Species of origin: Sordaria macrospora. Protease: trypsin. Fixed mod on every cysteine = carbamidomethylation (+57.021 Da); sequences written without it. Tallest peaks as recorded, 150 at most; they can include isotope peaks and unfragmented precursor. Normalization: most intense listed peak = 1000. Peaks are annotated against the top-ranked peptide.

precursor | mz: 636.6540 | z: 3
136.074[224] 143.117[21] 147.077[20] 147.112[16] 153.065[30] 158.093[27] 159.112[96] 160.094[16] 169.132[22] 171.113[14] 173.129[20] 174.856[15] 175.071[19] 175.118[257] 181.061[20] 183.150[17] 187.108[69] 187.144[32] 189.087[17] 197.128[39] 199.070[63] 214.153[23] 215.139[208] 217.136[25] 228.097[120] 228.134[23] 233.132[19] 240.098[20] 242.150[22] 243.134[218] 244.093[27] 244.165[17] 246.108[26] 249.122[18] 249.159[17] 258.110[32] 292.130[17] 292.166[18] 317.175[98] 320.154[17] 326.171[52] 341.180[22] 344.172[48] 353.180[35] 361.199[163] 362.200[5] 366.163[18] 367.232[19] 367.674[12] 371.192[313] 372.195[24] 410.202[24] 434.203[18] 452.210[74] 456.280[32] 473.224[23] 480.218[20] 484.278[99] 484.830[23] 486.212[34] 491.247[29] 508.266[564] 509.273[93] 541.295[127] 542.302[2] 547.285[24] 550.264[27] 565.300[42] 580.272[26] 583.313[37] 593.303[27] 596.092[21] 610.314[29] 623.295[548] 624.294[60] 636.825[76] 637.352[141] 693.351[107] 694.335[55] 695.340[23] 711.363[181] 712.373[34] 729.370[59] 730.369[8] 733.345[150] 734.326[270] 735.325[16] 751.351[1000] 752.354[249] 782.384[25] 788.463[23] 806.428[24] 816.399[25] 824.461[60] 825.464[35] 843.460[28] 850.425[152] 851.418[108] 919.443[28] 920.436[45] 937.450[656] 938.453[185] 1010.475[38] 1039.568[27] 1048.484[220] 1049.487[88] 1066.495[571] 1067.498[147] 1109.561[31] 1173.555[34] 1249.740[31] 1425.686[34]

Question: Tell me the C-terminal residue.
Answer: Arginine (R).

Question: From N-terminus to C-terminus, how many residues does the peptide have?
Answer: A total of 16 residues.

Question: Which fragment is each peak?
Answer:
- y_1, 175.118
- y_2, 361.199
- y_3, 508.266
- y_4, 623.295
- y_5, 751.351
- y_6, 850.425
- y_7, 937.450
- y_8, 1066.495
- b_2, 243.134
- b_3, 371.192
- b_4, 484.278
- b_5, 541.295
- b_7, 729.370
- y_1-NH3, 158.093
- y_2-NH3, 344.172
- y_5-H2O, 733.345
- y_5-NH3, 734.326
- y_7-H2O, 919.443
- y_7-NH3, 920.436
- y_8-H2O, 1048.484
- b_3-H2O, 353.180
- b_6-H2O, 610.314
- b_7-H2O, 711.363
- b_8-H2O, 824.461
- a_2, 215.139
- a_4, 456.280
- int LG-CO, 143.117
- int SV-CO, 159.112
- int LG, 171.113
- int SV, 187.108
- int ST, 189.087
- int QL-CO, 214.153
- int GST-H2O, 228.097
- int VQ, 228.134
- int EQ-H2O, 240.098
- int QL, 242.150
- int QD, 244.093
- int GST, 246.108
- int EQ, 258.110
- y_2 M+1, 362.200
- b_3 M+1, 372.195
- y_3 M+1, 509.273
- b_5 M+1, 542.302
- y_4 M+1, 624.294
- b_7-H2O M+1, 712.373
- b_7 M+1, 730.369
- y_5-NH3 M+1, 735.325
- y_5 M+1, 752.354
- b_8-H2O M+1, 825.464
- y_7 M+1, 938.453
- y_8-H2O M+1, 1049.487
- y_8 M+1, 1067.498

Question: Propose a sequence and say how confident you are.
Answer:
1) LEQLGSTIESVQDFWR (99%)

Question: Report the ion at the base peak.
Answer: The signal at m/z 751.351 is annotated y_5: the last 5 residues (QDFWR), charge 1+.

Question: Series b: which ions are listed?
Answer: b2, b3, b4, b5 and b7.

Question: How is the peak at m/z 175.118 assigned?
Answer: m/z: 175.118 | Ion: y_1 | Description: the last residue (R), charge 1+

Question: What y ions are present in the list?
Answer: y1, y2, y3, y4, y5, y6, y7 and y8.